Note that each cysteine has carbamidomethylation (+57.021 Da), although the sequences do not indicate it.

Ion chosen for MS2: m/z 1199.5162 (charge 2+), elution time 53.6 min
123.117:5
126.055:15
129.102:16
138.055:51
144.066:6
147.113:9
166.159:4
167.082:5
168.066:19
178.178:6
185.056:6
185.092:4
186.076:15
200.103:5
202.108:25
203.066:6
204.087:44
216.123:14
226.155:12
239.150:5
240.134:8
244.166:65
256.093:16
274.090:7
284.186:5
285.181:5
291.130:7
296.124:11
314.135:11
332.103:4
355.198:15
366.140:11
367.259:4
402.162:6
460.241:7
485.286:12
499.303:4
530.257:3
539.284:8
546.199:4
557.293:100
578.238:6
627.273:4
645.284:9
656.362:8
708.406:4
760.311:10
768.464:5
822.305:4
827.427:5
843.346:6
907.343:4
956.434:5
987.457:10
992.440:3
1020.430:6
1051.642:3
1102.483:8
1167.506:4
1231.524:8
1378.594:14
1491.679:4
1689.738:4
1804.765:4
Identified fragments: y1-H2O at 129.10; y1 at 147.11; internal PS-H2O at 167.08; b2-H2O at 185.06; internal PS at 185.09; internal AQ at 200.10; b2 at 203.07; y2-H2O at 226.16; y2 at 244.17; b3-H2O at 256.09; internal PSE-H2O at 296.12; internal PSE at 314.14; internal CGN at 332.10; y3-H2O at 355.20; b4 at 402.16; y4 at 460.24; b5 at 530.26; y5-H2O at 539.28; y5 at 557.29; b6-H2O at 627.27; b6 at 645.28; y6 at 656.36; b7 at 760.31; y8 at 827.43; b8-CH4SO at 843.35; b8 at 907.34; b9-CH4SO at 956.43; y9 at 987.46; a9 at 992.44; b9 at 1020.43; y10 at 1102.48; b10 at 1167.51; y11 at 1231.52; y12 at 1378.59; y13 at 1491.68; y15-CH4SO at 1689.74; y16-CH4SO at 1804.77
Call: DSAQKDDM[+15.9949]IFEDCGNVPSEPK, firm, 99%
Chemical formula: C98H152N26O40S2
Monoisotopic mass: 2397.0101 Da
Mass error: +3.2 ppm
Matched intensity: 59%
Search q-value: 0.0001
Source protein: Sodium/potassium-transporting ATPase subunit beta-1 (Atp1b1, P14094)
Protein positions: 114-134
Taxon: Mus musculus
Measured neutral mass: 2397.018 Da

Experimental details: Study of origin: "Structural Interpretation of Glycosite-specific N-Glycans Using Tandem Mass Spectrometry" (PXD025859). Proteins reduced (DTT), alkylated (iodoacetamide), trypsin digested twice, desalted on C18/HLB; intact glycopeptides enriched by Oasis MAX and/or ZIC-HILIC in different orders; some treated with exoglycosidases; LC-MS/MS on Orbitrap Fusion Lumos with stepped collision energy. Sample details: organism: Mus musculus; material: brain; treatment: hexosaminidase. Enzyme used for proteolysis: trypsin. Run on Orbitrap Fusion Lumos, fragmented with HCD.